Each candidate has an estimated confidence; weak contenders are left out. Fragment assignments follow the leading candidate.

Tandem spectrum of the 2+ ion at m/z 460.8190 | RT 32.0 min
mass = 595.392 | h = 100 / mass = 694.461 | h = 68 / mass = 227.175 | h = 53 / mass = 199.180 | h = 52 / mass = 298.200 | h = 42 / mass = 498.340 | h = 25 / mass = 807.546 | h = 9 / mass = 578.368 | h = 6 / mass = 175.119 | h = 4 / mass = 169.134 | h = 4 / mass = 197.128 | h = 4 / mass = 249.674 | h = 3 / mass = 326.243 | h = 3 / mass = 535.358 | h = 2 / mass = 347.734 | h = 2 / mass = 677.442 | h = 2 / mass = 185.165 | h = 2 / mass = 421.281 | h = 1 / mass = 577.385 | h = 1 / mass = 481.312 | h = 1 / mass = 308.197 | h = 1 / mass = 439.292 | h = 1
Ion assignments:
| m/z | ion |
|---|---|
| 175.119 | y1 +R |
| 498.340 | y4 +PII |
| 249.674 | y4²⁺ |
| 595.392 | y5 +P |
| 298.200 | y5²⁺ |
| 694.461 | y6 +V |
| 347.734 | y6²⁺ |
| 807.546 | y7 +I |
| 227.175 | b2 +II |
| 326.243 | b3 +V |
| 481.312 | y4-NH3 |
| 578.368 | y5-NH3 |
| 199.180 | a2 |
| 169.134 | int. VP-CO |
| 197.128 | int. VP |
| 308.197 | int. PPI |
| 421.281 | int. PPII |
Peptide call: IIVPPIIR
Certainty: confident, 99%
Monoisotopic mass: 919.6219 Da
Cleavages seen: 5 of 7
From protein: Uncharacterized protein (Amuc_1426, B2UKX5)
Position in protein: 233-240
Protein's organism: Akkermansia muciniphila
Measured neutral mass: 919.623 Da
Order not shown by the fragments: P5-I7

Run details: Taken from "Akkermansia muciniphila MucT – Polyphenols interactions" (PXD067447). Material from Akkermansia muciniphila ATCC BAA-835 was analysed. Sample conditions: strain: MucT (ATCC BAA-835); material: cells; medium: basal medium; treatment: vehicle control; time: 21 h. The sample was digested using trypsin. Mass spectrometer: Orbitrap Exploris 480. Fragmentation method: HCD.